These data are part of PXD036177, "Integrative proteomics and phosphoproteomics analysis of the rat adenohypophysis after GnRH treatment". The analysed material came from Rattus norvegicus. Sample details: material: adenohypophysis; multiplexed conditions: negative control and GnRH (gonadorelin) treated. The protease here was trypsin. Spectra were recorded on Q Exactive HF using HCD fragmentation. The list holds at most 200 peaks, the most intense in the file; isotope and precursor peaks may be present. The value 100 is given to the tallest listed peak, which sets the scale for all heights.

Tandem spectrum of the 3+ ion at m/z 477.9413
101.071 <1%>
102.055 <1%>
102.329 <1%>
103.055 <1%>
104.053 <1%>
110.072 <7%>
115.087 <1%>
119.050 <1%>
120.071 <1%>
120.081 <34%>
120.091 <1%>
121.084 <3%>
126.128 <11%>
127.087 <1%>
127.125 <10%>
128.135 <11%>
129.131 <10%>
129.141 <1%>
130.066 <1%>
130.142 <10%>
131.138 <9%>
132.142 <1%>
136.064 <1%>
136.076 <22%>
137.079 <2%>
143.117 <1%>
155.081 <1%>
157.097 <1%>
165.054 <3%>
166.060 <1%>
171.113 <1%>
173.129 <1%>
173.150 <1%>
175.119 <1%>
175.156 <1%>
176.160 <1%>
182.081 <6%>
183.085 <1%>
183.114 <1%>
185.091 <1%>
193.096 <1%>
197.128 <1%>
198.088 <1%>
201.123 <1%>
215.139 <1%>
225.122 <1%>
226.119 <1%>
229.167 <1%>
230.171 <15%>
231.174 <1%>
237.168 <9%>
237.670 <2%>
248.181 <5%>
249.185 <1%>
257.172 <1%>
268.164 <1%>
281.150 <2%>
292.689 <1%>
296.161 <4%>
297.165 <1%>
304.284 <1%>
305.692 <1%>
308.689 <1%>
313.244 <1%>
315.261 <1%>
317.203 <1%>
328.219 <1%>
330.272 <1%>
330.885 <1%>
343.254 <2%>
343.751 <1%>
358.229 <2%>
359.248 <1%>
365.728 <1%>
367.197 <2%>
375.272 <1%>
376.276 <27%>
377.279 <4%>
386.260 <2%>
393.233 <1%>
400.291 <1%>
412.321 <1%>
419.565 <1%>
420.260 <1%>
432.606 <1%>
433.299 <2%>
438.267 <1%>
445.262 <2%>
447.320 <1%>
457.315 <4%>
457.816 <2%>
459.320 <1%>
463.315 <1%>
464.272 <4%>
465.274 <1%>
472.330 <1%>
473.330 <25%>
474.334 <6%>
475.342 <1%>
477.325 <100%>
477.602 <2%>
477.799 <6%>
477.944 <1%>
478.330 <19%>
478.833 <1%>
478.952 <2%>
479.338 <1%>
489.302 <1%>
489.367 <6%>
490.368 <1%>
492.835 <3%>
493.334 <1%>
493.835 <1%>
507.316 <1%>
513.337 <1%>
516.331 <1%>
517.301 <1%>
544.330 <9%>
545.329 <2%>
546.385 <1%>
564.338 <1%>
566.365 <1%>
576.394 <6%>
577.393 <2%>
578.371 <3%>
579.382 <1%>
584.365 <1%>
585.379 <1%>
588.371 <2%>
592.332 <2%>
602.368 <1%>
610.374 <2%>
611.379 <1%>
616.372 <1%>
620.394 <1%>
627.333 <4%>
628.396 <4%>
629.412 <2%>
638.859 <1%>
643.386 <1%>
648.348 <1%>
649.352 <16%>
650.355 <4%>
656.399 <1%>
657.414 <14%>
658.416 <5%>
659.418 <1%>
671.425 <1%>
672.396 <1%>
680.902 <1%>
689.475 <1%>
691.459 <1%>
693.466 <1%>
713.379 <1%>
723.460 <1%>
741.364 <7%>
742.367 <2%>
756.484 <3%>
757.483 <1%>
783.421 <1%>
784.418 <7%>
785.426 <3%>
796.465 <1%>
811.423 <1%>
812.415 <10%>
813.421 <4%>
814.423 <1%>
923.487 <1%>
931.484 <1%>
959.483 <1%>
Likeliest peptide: [TMT6plex]-QSFGYFPK[TMT6plex], 99%
Chemical formula: C64[13C]8H104N12[15N]2O16; Order not fixed by the main ion series: none
Peak assignments: 101.071: imm(Q) | 120.081: imm(F) | 121.084: imm(F) 13C | 126.128: reporter ion | 127.125: reporter ion | 128.135: reporter ion | 129.131: reporter ion | 129.141: reporter ion | 130.142: reporter ion | 131.138: reporter ion | 132.142: reporter ion 13C | 136.076: imm(Y) | 137.079: imm(Y) 13C | 230.171: tag ion | 231.174: tag ion 13C | 237.168: y2^2+ | 237.670: y2^2+ 13C | 358.229: b1 | 359.248: y1-17 | 376.276: y1 | 377.279: y1 13C | 445.262: b2 | 473.330: y2 | 474.334: y2 13C | 564.338: a3 | 592.332: b3 | 620.394: y3 | 649.352: b4 | 650.355: b4 13C | 784.418: a5 | 785.426: a5 13C | 812.415: b5 | 813.421: b5 13C | 814.423: b5 13C2 | 931.484: a6 | 959.483: b6